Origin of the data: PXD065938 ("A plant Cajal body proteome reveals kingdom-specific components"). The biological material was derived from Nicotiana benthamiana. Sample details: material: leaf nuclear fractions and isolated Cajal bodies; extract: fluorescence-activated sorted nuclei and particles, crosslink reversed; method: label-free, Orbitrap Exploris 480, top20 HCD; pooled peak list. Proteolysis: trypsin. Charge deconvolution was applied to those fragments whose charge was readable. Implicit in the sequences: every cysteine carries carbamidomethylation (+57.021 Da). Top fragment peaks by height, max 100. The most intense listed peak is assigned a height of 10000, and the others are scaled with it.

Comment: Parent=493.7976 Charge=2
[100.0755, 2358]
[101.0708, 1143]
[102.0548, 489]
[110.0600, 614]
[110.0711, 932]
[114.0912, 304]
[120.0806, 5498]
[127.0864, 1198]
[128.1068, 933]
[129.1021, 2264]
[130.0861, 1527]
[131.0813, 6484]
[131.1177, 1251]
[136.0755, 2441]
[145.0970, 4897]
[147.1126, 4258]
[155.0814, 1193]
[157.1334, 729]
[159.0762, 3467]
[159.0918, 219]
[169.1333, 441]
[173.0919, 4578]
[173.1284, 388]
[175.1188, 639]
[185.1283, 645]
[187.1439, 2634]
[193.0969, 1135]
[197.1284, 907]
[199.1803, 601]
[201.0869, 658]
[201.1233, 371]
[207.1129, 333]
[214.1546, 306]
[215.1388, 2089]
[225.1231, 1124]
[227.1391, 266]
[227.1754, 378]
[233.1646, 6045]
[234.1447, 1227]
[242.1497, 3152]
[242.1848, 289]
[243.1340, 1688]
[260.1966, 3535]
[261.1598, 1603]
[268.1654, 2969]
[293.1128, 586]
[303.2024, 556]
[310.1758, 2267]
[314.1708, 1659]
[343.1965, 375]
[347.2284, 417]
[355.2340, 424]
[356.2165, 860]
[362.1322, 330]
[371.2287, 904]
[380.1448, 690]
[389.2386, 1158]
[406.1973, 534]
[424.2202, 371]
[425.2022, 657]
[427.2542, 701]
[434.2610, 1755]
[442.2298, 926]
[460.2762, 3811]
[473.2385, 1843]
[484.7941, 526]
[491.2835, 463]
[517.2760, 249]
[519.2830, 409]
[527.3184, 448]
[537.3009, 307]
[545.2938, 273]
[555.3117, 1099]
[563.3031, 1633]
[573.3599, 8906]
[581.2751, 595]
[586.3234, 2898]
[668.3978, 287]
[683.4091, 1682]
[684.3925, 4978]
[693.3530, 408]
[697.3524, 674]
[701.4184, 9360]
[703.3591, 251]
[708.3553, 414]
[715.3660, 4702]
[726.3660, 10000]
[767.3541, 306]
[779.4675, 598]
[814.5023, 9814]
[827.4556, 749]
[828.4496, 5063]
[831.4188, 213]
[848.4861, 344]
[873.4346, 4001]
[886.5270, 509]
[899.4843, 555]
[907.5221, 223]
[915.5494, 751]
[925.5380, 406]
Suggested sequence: ATLQLAEIK (prob. 0.99)
Modified residues: none; Formula: C44H79N11O14; Precursor error: -0.2 ppm; Bond coverage: 8 of 8; Measured neutral mass: 985.581 Da
Peak annotations: 101.0708 is immonium Q, 102.0548 is immonium E, 129.1021 is y1-H2O, 130.0861 is y1-NH3, 145.0970 is a2, 147.1126 is y1, 155.0814 is b2-H2O, 173.0919 is b2, 242.1848 is y2-H2O, 260.1966 is y2, 268.1654 is b3-H2O, 314.1708 is int. LAE, 343.1965 is int. TLQ, 355.2340 is int. LQL, 371.2287 is y3-H2O, 389.2386 is y3, 427.2542 is int. LAEI, 442.2298 is int. QLAE, 460.2762 is y4, 484.7941 is precursor-H2O^2, 527.3184 is b5, 573.3599 is y5, 683.4091 is y6-H2O, 684.3925 is y6-NH3, 701.4184 is y6, 814.5023 is y7, 915.5494 is y8